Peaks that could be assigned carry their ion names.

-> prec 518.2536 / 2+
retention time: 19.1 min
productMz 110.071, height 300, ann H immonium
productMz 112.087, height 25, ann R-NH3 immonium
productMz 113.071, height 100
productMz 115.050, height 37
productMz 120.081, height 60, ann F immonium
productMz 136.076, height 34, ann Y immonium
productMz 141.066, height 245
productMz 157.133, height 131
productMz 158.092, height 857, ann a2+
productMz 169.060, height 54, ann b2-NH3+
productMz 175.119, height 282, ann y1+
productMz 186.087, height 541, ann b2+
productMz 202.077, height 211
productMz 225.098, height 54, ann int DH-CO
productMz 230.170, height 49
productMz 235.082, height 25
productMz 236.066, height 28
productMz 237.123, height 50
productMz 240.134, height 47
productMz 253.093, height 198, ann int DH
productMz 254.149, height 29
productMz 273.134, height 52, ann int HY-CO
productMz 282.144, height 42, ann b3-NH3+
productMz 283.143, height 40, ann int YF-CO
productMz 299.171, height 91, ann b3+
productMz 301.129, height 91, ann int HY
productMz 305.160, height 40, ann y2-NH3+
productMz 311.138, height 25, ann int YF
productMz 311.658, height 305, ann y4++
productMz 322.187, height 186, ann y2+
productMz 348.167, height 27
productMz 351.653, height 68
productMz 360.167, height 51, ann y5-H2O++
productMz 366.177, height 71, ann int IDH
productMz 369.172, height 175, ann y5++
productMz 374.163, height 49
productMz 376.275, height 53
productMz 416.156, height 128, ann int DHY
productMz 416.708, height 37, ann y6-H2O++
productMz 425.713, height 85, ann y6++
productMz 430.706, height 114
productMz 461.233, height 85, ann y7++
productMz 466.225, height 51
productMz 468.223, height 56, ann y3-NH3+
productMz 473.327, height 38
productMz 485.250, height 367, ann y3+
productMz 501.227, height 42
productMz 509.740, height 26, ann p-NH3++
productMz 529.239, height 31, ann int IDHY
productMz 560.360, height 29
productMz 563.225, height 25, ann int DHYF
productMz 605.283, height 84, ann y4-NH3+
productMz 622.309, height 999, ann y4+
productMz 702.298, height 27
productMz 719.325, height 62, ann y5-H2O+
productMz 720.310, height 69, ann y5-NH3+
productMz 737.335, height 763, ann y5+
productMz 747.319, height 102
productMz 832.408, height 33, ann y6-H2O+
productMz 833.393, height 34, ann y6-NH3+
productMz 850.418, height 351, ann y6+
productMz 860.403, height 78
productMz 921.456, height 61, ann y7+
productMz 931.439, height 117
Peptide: NAIDHYFR, 0.99
PTMs: none
Molecular formula: C47H66N14O13
Calculated mass: 1034.4934 Da
Mass error: -0.7 ppm
Share of listed intensity explained: 80%
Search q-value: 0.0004
Neutral mass: 1034.493 Da

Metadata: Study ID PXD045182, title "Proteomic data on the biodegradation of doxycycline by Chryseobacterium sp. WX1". The origin of the sample is Chryseobacterium sp. P567. The peptides come from proteins digested with trypsin. How were the spectra acquired? On Orbitrap Exploris 480, using HCD.